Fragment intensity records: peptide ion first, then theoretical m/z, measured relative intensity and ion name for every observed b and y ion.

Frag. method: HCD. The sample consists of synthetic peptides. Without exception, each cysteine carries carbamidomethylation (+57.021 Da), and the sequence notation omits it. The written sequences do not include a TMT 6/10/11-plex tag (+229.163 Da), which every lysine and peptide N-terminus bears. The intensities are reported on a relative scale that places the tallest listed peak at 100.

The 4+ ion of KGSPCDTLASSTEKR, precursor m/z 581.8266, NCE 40
175.119 28 y1
266.692 34 y2++
294.218 6 b1++
322.728 8 b2++
331.213 2 y3++
366.244 35 b3++
381.737 2 y4++
425.253 4 y5++
468.769 5 y6++
494.786 13 b5++
504.288 12 y7++
531.942 2 y12+++
532.377 7 y2
552.300 100 b6++
560.830 8 y8++
587.428 3 b1
602.823 58 b7++
611.354 31 y9++
659.365 23 b8++
661.419 2 y3
668.867 10 y10++
694.884 15 b9++
717.396 14 b14+++
731.482 5 b3
738.400 4 b10++
748.882 10 y11++
797.409 18 y12++
840.925 2 y13++
849.499 5 y5
869.436 7 y14++
896.961 2 b13++
936.531 10 y6
1103.592 4 b6
1120.652 3 y8
1204.640 2 b7
1221.700 3 y9
1336.727 1 y10
1593.810 2 y12
1737.864 1 y14

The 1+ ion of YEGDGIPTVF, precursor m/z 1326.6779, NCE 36
265.155 2 y2
393.234 15 b1
463.255 2 y4
522.276 19 b2
579.298 6 b3
694.325 84 b4
751.346 100 b5
864.430 22 b6
961.483 2 b7
1062.531 2 b8

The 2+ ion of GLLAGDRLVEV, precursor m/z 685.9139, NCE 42
118.086 3 y1
247.129 8 y2
287.192 75 b1
400.276 93 b2
456.777 93 b7++
513.360 100 b3
562.853 21 b9++
584.397 86 b4
615.382 86 y5
627.374 29 b10++
641.418 27 b5
730.409 7 y6
756.445 82 b6
787.431 15 y7
858.468 32 y8
912.546 1 b7
971.552 23 y9
1084.636 11 y10

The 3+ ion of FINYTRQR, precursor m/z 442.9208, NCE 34
175.119 67 y1
230.143 8 y3++
280.667 8 y4++
303.178 33 y2
362.198 10 y5++
377.239 94 b1
419.220 16 y6++
459.279 4 y3
475.762 38 y7++
490.323 94 b2
512.792 40 b6++
560.326 6 y4
576.822 31 b7++
604.366 100 b3
723.390 3 y5
767.429 15 b4
837.433 4 y6
868.477 4 b5